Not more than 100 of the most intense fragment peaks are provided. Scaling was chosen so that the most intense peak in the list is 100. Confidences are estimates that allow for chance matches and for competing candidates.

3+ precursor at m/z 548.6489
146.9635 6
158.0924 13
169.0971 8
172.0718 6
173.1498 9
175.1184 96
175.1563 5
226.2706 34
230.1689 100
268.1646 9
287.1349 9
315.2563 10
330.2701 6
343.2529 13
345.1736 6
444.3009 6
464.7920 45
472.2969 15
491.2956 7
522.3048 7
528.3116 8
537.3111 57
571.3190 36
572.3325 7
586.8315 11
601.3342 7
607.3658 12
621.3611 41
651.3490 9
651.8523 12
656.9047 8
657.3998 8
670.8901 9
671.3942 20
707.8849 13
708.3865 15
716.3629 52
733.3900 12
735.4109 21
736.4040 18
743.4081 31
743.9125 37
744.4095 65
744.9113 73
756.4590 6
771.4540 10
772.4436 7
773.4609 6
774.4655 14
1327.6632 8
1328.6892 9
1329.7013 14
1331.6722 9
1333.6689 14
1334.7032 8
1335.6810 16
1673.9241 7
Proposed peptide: [TMT6plex]-LEEDK[TMT6plex]PAVER, probability 0.99
Calculated mass: 1642.9296 Da | Intensity explained: 53% | Cleavages seen: 8 of 9 | Species: Homo sapiens
Assignments:
mz,ion
175.1184,y1+
571.3190,y5+
464.7920,y6++
522.3048,y7++
586.8315,y8++
651.3490,y9++
343.2529,b1+
472.2969,b2+
601.3342,b3+
716.3629,b4+
537.3111,b5++
621.3611,b7++
670.8901,b8++
735.4109,b9++
158.0924,y1-NH3+
287.1349,y2-NH3+
528.3116,b5-H2O++
315.2563,a1+
444.3009,a2+
169.0971,int PA
268.1646,int PAV
230.1689,cleaved tag
651.8523,y9++ M+1

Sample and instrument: The specimen is from Homo sapiens. The sample: strain: SaOS-2; material: osteosarcoma cells; tmt mix: MST4 overexpression and empty vector control, three replicates each. Digestion protease: trypsin. MS/MS on Orbitrap Fusion, fragmentation by HCD.